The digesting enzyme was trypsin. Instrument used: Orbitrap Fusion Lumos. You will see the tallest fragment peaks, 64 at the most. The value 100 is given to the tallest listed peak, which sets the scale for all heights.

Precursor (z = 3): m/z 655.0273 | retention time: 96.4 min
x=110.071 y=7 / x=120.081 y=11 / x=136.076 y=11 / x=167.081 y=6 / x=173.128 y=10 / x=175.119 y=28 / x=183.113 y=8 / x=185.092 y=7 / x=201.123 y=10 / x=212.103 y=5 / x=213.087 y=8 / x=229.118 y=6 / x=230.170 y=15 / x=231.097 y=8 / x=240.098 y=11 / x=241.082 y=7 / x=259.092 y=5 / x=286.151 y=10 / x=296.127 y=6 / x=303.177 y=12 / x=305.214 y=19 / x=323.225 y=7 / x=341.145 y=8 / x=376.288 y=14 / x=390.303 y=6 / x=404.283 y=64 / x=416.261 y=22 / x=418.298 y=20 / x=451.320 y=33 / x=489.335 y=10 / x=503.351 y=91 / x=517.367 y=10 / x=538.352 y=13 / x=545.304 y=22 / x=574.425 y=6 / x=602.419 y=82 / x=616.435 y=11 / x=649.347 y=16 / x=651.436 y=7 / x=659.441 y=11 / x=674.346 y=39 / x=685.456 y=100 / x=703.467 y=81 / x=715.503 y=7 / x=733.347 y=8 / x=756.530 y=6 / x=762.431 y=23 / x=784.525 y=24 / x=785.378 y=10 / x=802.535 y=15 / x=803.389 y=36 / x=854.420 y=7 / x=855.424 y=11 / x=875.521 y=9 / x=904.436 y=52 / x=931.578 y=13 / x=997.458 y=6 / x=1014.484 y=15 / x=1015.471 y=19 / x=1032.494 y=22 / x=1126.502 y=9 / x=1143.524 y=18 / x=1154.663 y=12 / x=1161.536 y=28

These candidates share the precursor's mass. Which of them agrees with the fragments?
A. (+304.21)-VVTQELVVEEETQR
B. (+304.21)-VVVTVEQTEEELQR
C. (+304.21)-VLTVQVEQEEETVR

Best fit: B

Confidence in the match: very high
Assignments: 173.128 is VT-CO internal | 175.119 is y1 | 183.113 is VT-H2O internal | 201.123 is VT internal | 213.087 is TE-H2O internal | 229.118 is VE internal | 231.097 is TE internal | 241.082 is EE-H2O internal | 259.092 is EE internal | 286.151 is y2-NH3 | 303.177 is y2 | 305.214 is intact tag | 376.288 is a1 | 404.283 is b1 | 416.261 is y3 | 503.351 is b2 | 545.304 is y4 | 574.425 is a3 | 602.419 is b3 | 649.347 is parent-NH3+++ | 674.346 is y5 | 685.456 is b4-H2O | 703.467 is b4 | 784.525 is b5-H2O | 785.378 is y6-H2O | 802.535 is b5 | 803.389 is y6 | 904.436 is y7 | 931.578 is b6 | 1014.484 is y8-H2O | 1015.471 is y8-NH3 | 1032.494 is y8 | 1143.524 is y9-H2O | 1161.536 is y9